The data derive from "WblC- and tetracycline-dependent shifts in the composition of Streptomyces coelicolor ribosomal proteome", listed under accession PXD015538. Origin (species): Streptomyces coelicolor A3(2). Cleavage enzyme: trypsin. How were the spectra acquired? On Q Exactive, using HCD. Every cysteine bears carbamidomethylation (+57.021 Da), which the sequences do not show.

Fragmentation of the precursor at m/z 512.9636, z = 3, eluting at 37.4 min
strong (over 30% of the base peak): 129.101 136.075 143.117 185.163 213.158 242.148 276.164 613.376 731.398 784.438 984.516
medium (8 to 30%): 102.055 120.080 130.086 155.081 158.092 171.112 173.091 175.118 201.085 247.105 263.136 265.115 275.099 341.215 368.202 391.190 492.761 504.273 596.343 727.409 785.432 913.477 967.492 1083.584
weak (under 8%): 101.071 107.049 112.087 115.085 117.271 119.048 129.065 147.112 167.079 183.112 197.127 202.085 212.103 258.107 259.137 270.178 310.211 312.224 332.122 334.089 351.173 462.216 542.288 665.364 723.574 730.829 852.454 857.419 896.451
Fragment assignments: {"984.516": "y9", "129.101": "y1-18", "784.438": "y7", "613.376": "y5", "242.148": "b3", "913.477": "y8", "1083.584": "y10", "130.086": "y1-17", "727.409": "y6", "368.202": "internal PNR", "492.761": "y9^2+", "967.492": "y9-17", "102.055": "immonium E", "596.343": "y5-17", "341.215": "b4", "258.107": "internal AEG", "129.065": "b2", "112.087": "immonium R-17", "101.071": "a2", "270.178": "internal GIV", "896.451": "y8-17", "147.112": "y1", "312.224": "internal VLV"}
Peptide call: AGIVLVAEGNPNRVK
ID confidence: 0.99
Runners-up: nothing close
Mods: none | Measured neutral mass: 1535.869 Da | Order not fixed by the main ion series: A1-G2, P11-V14